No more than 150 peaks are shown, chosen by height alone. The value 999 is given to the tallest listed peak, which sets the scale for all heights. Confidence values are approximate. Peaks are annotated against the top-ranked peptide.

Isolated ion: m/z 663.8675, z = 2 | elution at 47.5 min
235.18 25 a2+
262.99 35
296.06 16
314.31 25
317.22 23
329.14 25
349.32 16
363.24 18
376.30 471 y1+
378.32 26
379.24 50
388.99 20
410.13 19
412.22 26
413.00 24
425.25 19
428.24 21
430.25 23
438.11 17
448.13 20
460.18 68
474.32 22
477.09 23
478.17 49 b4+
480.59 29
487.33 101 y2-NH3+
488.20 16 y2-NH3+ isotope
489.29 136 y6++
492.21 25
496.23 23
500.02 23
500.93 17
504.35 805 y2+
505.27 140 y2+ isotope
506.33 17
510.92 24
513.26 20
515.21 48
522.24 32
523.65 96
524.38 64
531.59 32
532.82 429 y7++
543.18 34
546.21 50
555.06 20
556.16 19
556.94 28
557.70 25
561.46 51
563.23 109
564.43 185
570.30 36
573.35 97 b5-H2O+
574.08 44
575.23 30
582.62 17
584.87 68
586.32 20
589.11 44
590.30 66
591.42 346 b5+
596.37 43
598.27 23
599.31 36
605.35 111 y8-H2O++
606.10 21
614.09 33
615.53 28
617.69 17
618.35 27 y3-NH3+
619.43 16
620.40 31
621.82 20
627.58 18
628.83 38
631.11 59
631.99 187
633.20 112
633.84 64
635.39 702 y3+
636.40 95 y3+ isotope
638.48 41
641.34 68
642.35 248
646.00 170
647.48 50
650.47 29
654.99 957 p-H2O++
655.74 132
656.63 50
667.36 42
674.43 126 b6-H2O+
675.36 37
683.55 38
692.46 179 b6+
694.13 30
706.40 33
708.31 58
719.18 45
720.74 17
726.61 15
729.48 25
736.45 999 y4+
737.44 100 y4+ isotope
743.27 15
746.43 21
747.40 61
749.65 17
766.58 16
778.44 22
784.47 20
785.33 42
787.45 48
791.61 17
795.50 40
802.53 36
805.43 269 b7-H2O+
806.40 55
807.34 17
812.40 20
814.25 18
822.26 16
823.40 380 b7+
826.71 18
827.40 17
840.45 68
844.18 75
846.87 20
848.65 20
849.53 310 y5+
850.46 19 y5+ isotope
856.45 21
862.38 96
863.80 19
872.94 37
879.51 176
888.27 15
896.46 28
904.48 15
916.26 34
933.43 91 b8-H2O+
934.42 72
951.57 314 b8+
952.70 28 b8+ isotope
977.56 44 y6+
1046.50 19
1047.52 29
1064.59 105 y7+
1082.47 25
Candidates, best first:
  VYSQLTMQK[TMT6plex] (0.99)
PTMs: a TMT 6/10/11-plex tag on K9
Formula: C56[13C]4H100N13[15N]O17S
Calculated mass: 1325.7216 Da
Precursor mass error: -0.9 ppm
Matched intensity: 60%
Bond coverage: 7 of 8
Source protein: Epidermal growth factor receptor kinase substrate 8-like protein 2 (EPS8L2, Q9H6S3)
Protein positions: 677-685
Organism: Homo sapiens
Precursor neutral mass: 1325.720 Da
Order taken from the database: V1-Y2

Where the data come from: Species sampled: Homo sapiens. Experimental condition: fraction: 2. enzyme=trypsin. The peptide ions were fragmented by CID; the mass spectrometer was Orbitrap Fusion Lumos. Expect fragment mass errors of up to 0.5 m/z.